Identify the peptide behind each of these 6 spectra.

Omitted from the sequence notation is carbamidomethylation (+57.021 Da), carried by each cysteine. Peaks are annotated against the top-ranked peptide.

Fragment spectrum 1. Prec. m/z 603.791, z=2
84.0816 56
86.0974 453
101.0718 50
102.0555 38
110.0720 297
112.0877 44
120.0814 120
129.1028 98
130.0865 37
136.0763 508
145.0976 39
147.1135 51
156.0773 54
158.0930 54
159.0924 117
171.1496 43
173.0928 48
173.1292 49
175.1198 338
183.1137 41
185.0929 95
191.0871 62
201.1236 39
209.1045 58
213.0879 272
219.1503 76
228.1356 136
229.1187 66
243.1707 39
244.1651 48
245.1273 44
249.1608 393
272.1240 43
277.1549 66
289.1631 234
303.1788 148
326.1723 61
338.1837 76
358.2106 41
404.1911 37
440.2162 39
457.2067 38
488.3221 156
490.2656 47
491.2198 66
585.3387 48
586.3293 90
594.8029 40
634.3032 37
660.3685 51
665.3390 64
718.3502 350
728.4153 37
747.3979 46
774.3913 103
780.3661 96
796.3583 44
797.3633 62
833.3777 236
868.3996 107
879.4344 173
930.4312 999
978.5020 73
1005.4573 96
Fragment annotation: y1 +R = 175.1198, y2 +N = 289.1631, y3 +D = 404.1911, y4 +S = 491.2198, y6 +LN = 718.3502, y7 +D = 833.3777, y8 +P = 930.4312, b2 +YL = 277.1549, y1-NH3 = 158.0930, y8-NH3^2 = 457.2067, a2 = 249.1608, internal PD-CO = 185.0929, internal DL-CO = 201.1236, internal PD = 213.0879, internal LN = 228.1356, internal DL = 229.1187, internal LPD = 326.1723, internal PDLN = 440.2162, imm(L/I) = 86.0974, imm(R-NH3) = 112.0877, imm(Y) = 136.0763
Best hit: YLPDLNSDNR - very strong, 99%

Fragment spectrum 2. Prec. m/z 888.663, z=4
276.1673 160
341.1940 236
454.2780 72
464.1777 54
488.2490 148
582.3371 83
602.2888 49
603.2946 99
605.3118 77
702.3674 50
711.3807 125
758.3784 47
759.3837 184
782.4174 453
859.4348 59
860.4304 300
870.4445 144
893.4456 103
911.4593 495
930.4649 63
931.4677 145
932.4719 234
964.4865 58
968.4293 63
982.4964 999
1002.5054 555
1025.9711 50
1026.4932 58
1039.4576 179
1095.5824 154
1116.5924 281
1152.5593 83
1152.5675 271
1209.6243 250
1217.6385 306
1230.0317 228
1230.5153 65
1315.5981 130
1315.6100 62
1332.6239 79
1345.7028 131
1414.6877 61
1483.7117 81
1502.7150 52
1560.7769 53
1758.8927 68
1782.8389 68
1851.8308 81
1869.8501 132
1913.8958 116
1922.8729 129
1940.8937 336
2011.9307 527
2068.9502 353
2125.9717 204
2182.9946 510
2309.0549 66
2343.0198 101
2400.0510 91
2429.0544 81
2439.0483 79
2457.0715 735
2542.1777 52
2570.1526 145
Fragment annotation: y3 +HGK = 341.1940, y4 +L = 454.2780, y5 +Q = 582.3371, y6 +E = 711.3807, y7 +A = 782.4174, y8 +E = 911.4593, y9 +A = 982.4964, y10 +L = 1095.5824, y12 +GG = 1209.6243, y12^2 = 605.3118, y15 +GGC = 1483.7117, y21 = 1913.8958, y22^2 +H = 1025.9711, b4 = 464.1777, b9 = 968.4293, b10 +A = 1039.4576, b12 +LY = 1315.6100, b13 +V = 1414.6877, b17 = 1782.8389, b18 +S = 1869.8501, b19 +A = 1940.8937, b20 +A = 2011.9307, b21 +G = 2068.9502, b22 +G = 2125.9717, b23 +G = 2182.9946, b24 +C = 2343.0198, b25 +G = 2400.0510, b26 +G = 2457.0715, b27 +L = 2570.1526, y8-H2O = 893.4456, y9-H2O = 964.4865, b18-H2O = 1851.8308, b19-H2O = 1922.8729, b26-H2O = 2439.0483
Best hit: YGENPHQAAALYVSHSGSAAGGGCGGLAEAEQLHGK - very strong, 99%

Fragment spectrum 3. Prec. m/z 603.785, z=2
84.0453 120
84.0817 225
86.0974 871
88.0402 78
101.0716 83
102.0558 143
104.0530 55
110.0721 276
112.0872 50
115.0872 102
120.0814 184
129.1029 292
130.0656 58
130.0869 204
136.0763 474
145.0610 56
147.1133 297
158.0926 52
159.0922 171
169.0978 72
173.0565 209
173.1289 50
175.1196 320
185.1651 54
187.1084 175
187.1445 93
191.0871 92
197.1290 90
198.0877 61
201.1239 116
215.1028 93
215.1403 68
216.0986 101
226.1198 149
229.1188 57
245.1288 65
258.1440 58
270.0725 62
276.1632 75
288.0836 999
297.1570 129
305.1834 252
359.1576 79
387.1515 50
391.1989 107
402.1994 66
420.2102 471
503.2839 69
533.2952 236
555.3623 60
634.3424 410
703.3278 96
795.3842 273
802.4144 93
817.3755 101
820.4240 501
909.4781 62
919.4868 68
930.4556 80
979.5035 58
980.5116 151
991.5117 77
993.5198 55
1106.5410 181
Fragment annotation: y1 +K = 147.1133, y3 +TG = 305.1834, b2 +SG = 145.0610, b4 +EK = 402.1994, y1-H2O = 129.1029, y1-NH3 = 130.0869, y2-NH3 = 187.1084, imm(E-H2O) = 84.0453, imm(K-NH3) = 84.0817, imm(E) = 102.0558, imm(Y) = 136.0763
Best hit: SGEKSYSYTGK - strong, 90%

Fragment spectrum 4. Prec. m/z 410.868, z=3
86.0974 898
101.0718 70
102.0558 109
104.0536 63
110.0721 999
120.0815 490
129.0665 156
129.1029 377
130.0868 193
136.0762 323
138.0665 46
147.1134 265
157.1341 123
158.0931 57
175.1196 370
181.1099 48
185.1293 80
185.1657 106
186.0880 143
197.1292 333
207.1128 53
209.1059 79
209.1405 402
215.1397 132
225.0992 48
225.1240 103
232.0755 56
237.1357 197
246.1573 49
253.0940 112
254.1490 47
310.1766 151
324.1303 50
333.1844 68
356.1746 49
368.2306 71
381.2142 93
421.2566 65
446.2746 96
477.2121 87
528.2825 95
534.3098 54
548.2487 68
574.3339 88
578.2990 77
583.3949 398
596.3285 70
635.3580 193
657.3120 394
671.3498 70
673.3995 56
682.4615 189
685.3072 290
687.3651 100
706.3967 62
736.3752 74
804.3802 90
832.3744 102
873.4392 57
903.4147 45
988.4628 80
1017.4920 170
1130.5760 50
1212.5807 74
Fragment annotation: y1 +K = 147.1134, y2 +Y = 310.1766, y3 +A = 381.2142, y4 +F = 528.2825, y6 +AH = 736.3752, y7 +H = 873.4392, y8 +D = 988.4628, y1-H2O = 129.1029, y1-NH3 = 130.0868, b2-H2O = 225.1240, b4-H2O = 477.2121, b5-H2O = 548.2487, b6-H2O = 685.3072, b7-H2O = 832.3744, b8-H2O = 903.4147, a1 = 102.0558, a2 = 215.1397, internal DH-CO = 225.0992, internal DH = 253.0940, internal DHA = 324.1303, internal AHF = 356.1746, imm(L/I) = 86.0974, imm(H) = 110.0721, imm(F) = 120.0815, imm(Y) = 136.0762
Best hit: EIDHAHFAYK - very strong, 99%

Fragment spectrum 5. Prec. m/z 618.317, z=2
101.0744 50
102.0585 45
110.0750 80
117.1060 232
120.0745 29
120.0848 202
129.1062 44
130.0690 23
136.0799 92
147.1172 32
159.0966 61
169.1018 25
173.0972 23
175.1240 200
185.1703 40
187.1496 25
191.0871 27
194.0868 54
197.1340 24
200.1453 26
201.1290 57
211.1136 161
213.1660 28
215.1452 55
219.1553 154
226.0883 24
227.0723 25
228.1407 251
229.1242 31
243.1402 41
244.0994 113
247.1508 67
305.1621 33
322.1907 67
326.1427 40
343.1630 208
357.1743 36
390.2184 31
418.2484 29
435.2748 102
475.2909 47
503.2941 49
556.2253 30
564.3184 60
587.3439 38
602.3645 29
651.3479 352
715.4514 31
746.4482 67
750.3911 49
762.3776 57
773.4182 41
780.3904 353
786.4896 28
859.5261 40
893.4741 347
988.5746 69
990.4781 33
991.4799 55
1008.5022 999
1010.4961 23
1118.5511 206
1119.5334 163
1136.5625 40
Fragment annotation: y2 +FR = 322.1907, y3 +L = 435.2748, y4 +E = 564.3184, y5 +S = 651.3479, y6 +E = 780.3904, y7 +L = 893.4741, y8 +D = 1008.5022, y9 +Q = 1136.5625, b3 +VQD = 343.1630, y2-NH3 = 305.1621, y3-NH3 = 418.2484, y6-H2O = 762.3776, y8-NH3 = 991.4799, y9-H2O = 1118.5511, y9-NH3 = 1119.5334
Best hit: VQDLESELFR - very strong, 99%

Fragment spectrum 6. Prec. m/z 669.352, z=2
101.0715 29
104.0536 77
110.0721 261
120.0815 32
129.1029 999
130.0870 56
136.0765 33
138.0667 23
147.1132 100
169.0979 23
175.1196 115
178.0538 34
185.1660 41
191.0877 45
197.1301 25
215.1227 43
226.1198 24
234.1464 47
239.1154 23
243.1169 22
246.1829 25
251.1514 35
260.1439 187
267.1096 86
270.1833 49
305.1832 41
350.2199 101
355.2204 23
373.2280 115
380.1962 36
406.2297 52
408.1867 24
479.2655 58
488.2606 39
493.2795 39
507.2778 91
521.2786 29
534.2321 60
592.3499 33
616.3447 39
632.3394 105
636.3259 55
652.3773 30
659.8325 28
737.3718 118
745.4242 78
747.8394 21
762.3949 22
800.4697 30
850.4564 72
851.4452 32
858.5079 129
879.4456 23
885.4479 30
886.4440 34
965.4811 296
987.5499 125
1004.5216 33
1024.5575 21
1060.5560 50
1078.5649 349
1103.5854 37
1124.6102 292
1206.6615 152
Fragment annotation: y1 +K = 147.1132, y2 +S = 234.1464, y3 +A = 305.1832, y4 +T = 406.2297, y5 +T = 507.2778, y6 +E = 636.3259, y7 +T = 737.3718, y8 +L = 850.4564, y9 +D = 965.4811, y10 +I = 1078.5649, y11 +K = 1206.6615, b2 +MK = 260.1439, b3 +I = 373.2280, b4 +D = 488.2606, y1-H2O = 129.1029, y1-NH3 = 130.0870, y10-H2O = 1060.5560, b2-NH3 = 243.1169, b3-H2O = 355.2204, imm(M) = 104.0536
Best hit: MKIDLTETTASK - very strong, 99%

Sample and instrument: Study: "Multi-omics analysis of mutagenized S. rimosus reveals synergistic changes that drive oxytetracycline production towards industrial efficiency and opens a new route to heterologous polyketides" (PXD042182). This sample is of Streptomyces rimosus subsp. rimosus origin. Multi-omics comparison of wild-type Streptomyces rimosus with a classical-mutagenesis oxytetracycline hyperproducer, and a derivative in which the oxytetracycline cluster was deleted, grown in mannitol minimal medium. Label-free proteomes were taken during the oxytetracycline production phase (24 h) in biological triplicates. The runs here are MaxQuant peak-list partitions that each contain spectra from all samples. Cleavage enzyme: trypsin. The instrument used was Q Exactive HF. Fragment m/z values are singly charged equivalents where a charge could be assigned, and as recorded otherwise.